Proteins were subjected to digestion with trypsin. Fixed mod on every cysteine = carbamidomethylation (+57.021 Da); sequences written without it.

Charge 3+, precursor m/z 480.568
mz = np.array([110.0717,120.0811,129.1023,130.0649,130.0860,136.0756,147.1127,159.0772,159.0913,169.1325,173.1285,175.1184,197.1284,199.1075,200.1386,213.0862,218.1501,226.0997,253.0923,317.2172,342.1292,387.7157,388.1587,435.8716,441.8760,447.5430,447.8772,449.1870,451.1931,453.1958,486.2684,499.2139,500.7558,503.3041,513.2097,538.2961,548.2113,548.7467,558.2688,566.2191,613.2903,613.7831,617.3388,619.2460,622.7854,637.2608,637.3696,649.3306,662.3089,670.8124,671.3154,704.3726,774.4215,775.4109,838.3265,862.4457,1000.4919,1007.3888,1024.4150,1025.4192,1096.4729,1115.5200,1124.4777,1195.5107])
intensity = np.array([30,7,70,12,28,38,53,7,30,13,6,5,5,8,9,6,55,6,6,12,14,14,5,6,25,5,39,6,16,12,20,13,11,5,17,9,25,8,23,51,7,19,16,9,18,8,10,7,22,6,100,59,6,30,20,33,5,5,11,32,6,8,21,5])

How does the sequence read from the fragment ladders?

The 3+ precursor at m/z 480.568 corresponds to a neutral mass of 1438.682 Da.

y ions read from the C-terminal end; the starting point is water plus a proton (19.018):
y1 147.1127: +128.0949 = K
y2 218.1501: +71.0374 = A
y3 317.2172: +99.0671 = V
y4 503.3041: +186.0869 = W
y? 617.3388: +114.0347 = possibly N, or G + G
y? 704.3726: +87.0338 = S
y? 775.4109: +71.0383 = A
y? 862.4457: +87.0348 = S
The whole peptide (MH+) lies 577.24 above the last y ion, matching an unassigned stretch

Putting the steps together: [gap 577.24]SAS[gap 114.0347]WVAK. This is not a full sequence.

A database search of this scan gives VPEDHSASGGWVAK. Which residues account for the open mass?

The gap of 577.24 is VPEDH, calculated 577.250.
The gap of 114.0347 is GG, calculated 114.043.
The peptide's calculated mass is 1438.684 Da.

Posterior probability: 99%
Annotated peaks:
* 147.1127 = y1 +K
* 218.1501 = y2 +A
* 317.2172 = y3 +V
* 503.3041 = y4 +W
* 617.3388 = y6 +GG
* 704.3726 = y7 +S
* 775.4109 = y8 +A
* 862.4457 = y9 +S
* 670.8124 = y13^2+
* 447.5430 = y13^3+
* 197.1284 = b2 +VP
* 129.1023 = y1-H2O
* 130.0860 = y1-NH3
* 200.1386 = y2-H2O
* 486.2684 = y4-NH3
* 613.2903 = y12-H2O^2+
* 613.7831 = y12-NH3^2+
* 662.3089 = y13-NH3^2+
* 169.1325 = a2
* 342.1292 = internal-PED
* 388.1587 = internal-SGGW
* 566.2191 = internal-PEDHS
* 637.2608 = internal-PEDHSA
* 110.0717 = H immonium
* 159.0913 = W immonium